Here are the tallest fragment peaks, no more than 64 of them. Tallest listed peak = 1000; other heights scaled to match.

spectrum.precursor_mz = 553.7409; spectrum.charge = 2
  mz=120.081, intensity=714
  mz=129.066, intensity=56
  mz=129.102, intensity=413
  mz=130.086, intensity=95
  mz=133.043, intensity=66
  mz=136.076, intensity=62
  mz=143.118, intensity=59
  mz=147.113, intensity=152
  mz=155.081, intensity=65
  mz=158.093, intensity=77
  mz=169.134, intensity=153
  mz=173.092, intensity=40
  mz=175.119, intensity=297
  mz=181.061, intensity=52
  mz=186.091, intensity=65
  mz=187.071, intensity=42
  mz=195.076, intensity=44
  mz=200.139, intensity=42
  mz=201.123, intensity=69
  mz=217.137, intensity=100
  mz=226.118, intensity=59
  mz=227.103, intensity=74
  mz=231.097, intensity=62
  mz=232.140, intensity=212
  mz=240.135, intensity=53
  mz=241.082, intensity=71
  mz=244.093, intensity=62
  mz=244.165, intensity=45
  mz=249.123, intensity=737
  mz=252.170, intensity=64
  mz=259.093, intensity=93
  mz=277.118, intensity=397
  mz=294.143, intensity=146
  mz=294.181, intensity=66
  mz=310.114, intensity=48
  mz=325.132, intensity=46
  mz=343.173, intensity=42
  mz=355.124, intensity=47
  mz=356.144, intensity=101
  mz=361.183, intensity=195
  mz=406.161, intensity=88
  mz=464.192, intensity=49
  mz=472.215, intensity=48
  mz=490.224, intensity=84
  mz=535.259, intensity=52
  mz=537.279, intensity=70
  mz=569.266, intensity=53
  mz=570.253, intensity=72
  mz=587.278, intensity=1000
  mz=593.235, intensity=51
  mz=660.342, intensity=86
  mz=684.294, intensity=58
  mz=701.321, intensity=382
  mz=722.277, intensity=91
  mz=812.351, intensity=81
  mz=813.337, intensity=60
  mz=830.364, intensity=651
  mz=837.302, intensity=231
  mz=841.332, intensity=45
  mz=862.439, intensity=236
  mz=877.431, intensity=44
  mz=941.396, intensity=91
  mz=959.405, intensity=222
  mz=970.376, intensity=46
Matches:
  FQ(+0.98)ENPEEGR (secure, 99%)
Modified residues: deamidation on Q2; Share of listed intensity explained: 68%; Source protein: Flavin-containing monooxygenase 5 (FMO5, P49326); Position in protein: 44-52; Measured neutral mass: 1105.467 Da; Order taken from the database: none
Ion assignments: y5+ (587.278) | a2+ (249.123) | immonium F (120.081) | y7+ (830.364) | b2+ (277.118) | y6+ (701.321) | y1+ (175.119) | y8+ (959.405) | y2+ (232.140) | y3+ (361.183) | y5++ (294.143) | PEE internal (356.144) | Q(+0.98)E internal (259.093) | y8-H2O+ (941.396) | b3+ (406.161) | y4+ (490.224) | y7-H2O+ (812.351) | y1-NH3+ (158.093) | PE internal (227.103) | y5-NH3+ (570.253) | Q(+0.98)E-H2O internal (241.082) | EN internal (244.093) | Q(+0.98)E-CO internal (231.097) | y7-NH3+ (813.337) | y6-NH3+ (684.294) | y5-H2O+ (569.266) | y4-H2O+ (472.215) | EG internal (187.071) | y3-H2O+ (343.173)

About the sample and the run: Sample: Homo sapiens. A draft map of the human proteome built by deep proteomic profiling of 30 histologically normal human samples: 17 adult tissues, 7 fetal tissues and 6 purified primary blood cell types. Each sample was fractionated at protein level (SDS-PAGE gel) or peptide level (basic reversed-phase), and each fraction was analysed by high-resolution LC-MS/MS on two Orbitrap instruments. Conditions of this sample: clinical group: histologically normal; time: fetal; material: liver; extract: basic reversed-phase peptide fractionation; method: basic reversed-phase fractionation, LTQ Orbitrap Elite; fraction: 14. The enzyme used for digestion was trypsin. For these spectra the fragmentation method was HCD.